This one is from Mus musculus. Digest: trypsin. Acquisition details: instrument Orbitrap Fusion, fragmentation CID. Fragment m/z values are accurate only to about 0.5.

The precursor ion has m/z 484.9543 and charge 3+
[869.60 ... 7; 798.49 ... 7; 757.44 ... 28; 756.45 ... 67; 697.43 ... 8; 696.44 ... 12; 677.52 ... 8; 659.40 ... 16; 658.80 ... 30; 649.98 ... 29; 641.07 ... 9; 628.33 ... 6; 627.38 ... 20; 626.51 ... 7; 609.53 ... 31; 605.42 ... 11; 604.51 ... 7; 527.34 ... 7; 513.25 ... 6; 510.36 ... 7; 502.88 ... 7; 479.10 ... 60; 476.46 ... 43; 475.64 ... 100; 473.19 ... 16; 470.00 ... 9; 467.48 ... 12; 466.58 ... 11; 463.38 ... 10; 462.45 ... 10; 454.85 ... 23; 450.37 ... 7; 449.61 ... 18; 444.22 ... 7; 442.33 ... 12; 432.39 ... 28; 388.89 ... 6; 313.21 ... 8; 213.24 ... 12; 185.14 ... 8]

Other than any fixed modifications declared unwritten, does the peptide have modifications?
Yes, this peptide carries a heavy SILAC label on K1, a heavy SILAC label on K9 and a heavy SILAC label on K12.

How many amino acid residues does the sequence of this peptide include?
The peptide is 12 residues long.

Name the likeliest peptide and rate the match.
K[Label:13C(6)15N(2)]VNVVEQEK[Label:13C(6)15N(2)]IDK[Label:13C(6)15N(2)] (0.99)

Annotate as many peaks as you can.
388.89 is y6 2+, 502.88 is y8 2+, 609.53 is y10 2+, 658.80 is y11 2+, 677.52 is b6, 444.22 is y7-H2O 2+, 432.39 is b4-NH3, 641.07 is b11-H2O 2+, 649.98 is b11 2+ or y11-H2O 2+, 479.10 is precursor-H2O 3+

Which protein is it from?
Alpha-enolase (Eno1, P17182), residues 81 to 92; number of other genes with the same peptide: 1.

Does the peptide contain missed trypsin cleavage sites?
Zero missed sites.

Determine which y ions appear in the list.
y6, y8, y10 and y11.